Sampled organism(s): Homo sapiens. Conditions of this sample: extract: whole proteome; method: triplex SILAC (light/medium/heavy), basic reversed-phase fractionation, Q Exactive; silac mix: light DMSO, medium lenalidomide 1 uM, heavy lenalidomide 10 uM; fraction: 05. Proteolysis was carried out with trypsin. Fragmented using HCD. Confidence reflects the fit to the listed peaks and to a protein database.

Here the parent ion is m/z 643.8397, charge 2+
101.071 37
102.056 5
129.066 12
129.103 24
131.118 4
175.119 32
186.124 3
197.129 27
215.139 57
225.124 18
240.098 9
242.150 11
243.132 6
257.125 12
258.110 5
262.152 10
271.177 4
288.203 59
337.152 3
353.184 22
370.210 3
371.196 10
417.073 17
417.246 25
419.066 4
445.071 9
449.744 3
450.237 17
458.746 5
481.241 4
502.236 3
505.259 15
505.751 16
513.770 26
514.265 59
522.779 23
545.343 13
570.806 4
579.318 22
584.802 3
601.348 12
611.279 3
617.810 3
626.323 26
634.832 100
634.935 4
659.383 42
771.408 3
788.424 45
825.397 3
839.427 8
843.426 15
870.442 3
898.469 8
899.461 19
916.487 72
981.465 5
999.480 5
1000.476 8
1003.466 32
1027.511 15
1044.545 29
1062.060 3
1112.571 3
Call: ELQQENKELR [99%]
Formula: C53H91N17O20 | Explained intensity: 76% | Cleavages seen: 9 of 9
Matched peaks:
101.071 37 imm(Q)
102.056 5 a1
129.066 12 none
129.103 24 none
131.118 4 none
175.119 32 y1
186.124 3 none
197.129 27 none
215.139 57 a2
225.124 18 b2-H2O
240.098 9 QE-H2O internal
242.150 11 LQ internal
243.132 6 b2
257.125 12 QQ internal
258.110 5 QE internal
262.152 10 none
271.177 4 y2-NH3
288.203 59 y2
337.152 3 none
353.184 22 b3-H2O
370.210 3 LQQ internal
371.196 10 b3
417.073 17 none
417.246 25 y3
419.066 4 none
445.071 9 none
449.744 3 y7-H2O++
450.237 17 y7-NH3++
458.746 5 y7++
481.241 4 b4-H2O
502.236 3 none
505.259 15 none
505.751 16 none
513.770 26 y8-H2O++
514.265 59 y8-NH3++
522.779 23 y8++
545.343 13 y4
570.806 4 y9-NH3++
579.318 22 y9++
584.802 3 none
601.348 12 none
611.279 3 none
617.810 3 none
626.323 26 none
634.832 100 precursor-H2O++
634.935 4 none
659.383 42 y5
771.408 3 y6-NH3
788.424 45 y6
825.397 3 none
839.427 8 none
843.426 15 none
870.442 3 b7
898.469 8 y7-H2O
899.461 19 y7-NH3
916.487 72 y7
981.465 5 b8-H2O
999.480 5 b8
1000.476 8 none
1003.466 32 none
1027.511 15 y8-NH3
1044.545 29 y8
1062.060 3 none
1112.571 3 b9